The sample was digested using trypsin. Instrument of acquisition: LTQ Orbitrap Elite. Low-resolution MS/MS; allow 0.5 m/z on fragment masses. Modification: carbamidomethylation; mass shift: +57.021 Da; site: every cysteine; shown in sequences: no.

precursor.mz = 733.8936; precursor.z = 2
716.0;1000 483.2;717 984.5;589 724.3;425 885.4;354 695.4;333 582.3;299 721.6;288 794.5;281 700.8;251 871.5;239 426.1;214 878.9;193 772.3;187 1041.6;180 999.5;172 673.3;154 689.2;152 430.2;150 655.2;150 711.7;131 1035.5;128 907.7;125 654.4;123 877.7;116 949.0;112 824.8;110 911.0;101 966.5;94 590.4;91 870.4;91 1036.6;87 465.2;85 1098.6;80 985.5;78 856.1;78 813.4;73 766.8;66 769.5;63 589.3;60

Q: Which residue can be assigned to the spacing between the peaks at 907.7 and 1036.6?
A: Observed 128.9, residue mass 129.0, matched to glutamate (E).

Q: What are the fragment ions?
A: 426.1 -> y4; 483.2 -> y5; 582.3 -> y6; 695.4 -> y7; 794.5 -> y8; 907.7 -> y9; 1036.6 -> y10; 673.3 -> b6; 772.3 -> b7; 885.4 -> b8; 984.5 -> b9; 1041.6 -> b10; 1098.6 -> b11; 465.2 -> y5-H2O; 655.2 -> b6-H2O; 966.5 -> b9-H2O; 985.5 -> b9 iso1

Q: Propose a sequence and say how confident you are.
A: SDIDEIVLVGGSTR[+6.0201] (prob. 0.99)

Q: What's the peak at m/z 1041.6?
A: The signal at m/z 1041.6 corresponds to b10, namely the first 10 residues (SDIDEIVLVG), charge 1+.

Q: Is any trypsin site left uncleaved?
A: Missed sites: 0.

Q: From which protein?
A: Endoplasmic reticulum chaperone BiP (HSPA5, P11021), residues 354 to 367.